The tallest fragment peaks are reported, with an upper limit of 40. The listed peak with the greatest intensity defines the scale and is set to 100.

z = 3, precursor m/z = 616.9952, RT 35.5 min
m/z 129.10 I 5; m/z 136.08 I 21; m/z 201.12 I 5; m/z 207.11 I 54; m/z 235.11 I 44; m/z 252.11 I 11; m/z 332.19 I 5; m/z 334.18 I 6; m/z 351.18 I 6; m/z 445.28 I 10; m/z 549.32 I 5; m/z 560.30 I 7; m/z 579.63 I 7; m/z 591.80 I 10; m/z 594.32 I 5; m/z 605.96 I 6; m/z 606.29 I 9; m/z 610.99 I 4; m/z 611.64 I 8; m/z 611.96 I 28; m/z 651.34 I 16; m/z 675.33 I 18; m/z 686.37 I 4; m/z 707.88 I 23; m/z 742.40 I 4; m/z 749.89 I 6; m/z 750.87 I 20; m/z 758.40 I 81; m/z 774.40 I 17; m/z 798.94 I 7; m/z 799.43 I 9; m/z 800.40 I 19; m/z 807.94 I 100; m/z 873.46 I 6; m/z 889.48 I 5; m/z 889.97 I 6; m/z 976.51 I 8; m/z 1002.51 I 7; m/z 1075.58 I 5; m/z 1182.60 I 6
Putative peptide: AYVTLNGKEVVDDLGQK
Conf.: 99%
Lower-ranked matches: none close
PTMs: none | Formula: C81H133N21O28 | Precursor mass error: +0.5 ppm | Matched intensity: 76% | Measured neutral mass: 1847.964 Da | Order not fixed by the main ion series: G7-K8, G15-K17
Fragment annotation: y1-H2O = 129.10, imm Y = 136.08, int(VT) = 201.12, a2 = 207.11, b2 = 235.11, y3 = 332.19, b3 = 334.18, y4 = 445.28, y5 = 560.30, y11²⁺ = 594.32, p-H2O³⁺ = 610.99, y12²⁺ = 651.34, y6 = 675.33, y13²⁺ = 707.88, y14-NH3²⁺ = 749.89, y14²⁺ = 758.40, y7 = 774.40, y15-H2O²⁺ = 798.94, y15-NH3²⁺ = 799.43, y15²⁺ = 807.94, y8 = 873.46, y16²⁺ = 889.48, b9 = 976.51, y9 = 1002.51, b10 = 1075.58

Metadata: Sample conditions: run type: standard. MS/MS fragmentation: HCD. Origin: chemical peptide synthesis.